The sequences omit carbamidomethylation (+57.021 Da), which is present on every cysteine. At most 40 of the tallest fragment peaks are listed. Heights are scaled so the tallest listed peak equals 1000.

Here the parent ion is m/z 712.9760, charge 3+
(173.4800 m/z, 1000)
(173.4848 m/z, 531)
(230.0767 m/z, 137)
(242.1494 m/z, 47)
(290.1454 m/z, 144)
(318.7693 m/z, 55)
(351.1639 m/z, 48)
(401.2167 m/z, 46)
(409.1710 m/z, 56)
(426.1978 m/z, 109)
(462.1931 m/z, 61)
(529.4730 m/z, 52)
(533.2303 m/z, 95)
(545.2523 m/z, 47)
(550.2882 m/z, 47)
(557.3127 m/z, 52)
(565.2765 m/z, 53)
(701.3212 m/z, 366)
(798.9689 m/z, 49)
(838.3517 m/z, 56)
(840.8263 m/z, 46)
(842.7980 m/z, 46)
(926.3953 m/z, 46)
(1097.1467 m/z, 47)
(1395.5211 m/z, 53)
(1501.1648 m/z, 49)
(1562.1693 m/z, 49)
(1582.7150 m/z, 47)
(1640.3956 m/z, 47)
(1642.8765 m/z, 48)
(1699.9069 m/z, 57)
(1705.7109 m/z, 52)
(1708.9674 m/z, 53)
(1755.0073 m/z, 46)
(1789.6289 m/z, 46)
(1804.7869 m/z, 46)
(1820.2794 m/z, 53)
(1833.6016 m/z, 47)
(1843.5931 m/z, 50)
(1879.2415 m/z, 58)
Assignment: DNLTLWTSDM[Oxidation]QDPAAGDDR
Confidence: 0.90
Monoisotopic mass: 2135.9066 Da
Share of listed intensity explained: 27%
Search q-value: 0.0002
Source protein: 14-3-3-like protein (P52908)
Protein positions: 229-247
Organism: Chlamydomonas reinhardtii
Precursor neutral mass: 2135.906 Da
What each peak is: 290.1454 = y(2) | 462.1931 = y(4) | 533.2303 = y(5) | 701.3212 = y(7) | 351.1639 = y(7)^2 | 230.0767 = b(2) | 926.3953 = y(9)-H2O | 838.3517 = y(15)-H2O^2 | 426.1978 = b(4)-H2O | 401.2167 = int. TLW

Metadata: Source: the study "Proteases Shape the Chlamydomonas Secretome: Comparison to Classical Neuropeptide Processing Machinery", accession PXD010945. The biological material was derived from Chlamydomonas reinhardtii. Enzyme used for proteolysis: trypsin. Note that the data were acquired on Orbitrap Fusion with HCD fragmentation.